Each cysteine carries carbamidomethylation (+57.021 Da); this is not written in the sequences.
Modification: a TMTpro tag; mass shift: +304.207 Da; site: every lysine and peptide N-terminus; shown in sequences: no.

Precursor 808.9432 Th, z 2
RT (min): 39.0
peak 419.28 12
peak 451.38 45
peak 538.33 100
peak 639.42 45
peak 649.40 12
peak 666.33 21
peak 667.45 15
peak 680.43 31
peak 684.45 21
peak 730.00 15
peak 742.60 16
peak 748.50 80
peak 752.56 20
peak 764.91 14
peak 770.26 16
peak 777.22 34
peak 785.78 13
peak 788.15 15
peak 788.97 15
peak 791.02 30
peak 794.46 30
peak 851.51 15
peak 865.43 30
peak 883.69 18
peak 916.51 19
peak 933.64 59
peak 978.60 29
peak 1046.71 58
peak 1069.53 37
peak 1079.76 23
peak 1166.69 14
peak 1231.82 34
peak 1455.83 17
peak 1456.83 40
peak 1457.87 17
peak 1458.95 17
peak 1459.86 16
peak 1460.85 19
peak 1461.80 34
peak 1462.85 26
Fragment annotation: 419.28 is b1, 451.38 is y1, 538.33 is y2, 639.42 is y3, 752.56 is y4, 865.43 is b5, 883.69 is y5, 978.60 is b6, 1069.53 is y7, 1079.76 is b7, 1166.69 is b8
Leading candidate: NEGEMITSK [almost certain, 99%]
Error: -1.1 ppm; Backbone bonds with an ion: 7 of 8; From protein: 5'-3' exoribonuclease 1 (XRN1, Q8IZH2); Location: 405-413

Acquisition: The sample was taken from Homo sapiens. Proteome integral solubility alteration (PISA) thermal stability assays were used to find proteins whose thermostability changes with calcium, across human cell lysate, yeast lysate and mouse mitochondria. In these runs, HEK293T lysates treated with EGTA, calcium, magnesium or calcium plus magnesium were heated over a 42-62 °C gradient, and the soluble fractions were TMTpro-multiplexed and fractionated. Experimental condition: strain: HEK293T; material: cell lysate, soluble fraction after heating; treatment: thermal gradient 42-62 °C (PISA); fraction: 2. The digestion used trypsin. MS instrument: Orbitrap Eclipse | fragmentation: CID. Expect fragment mass errors of up to 0.5 m/z.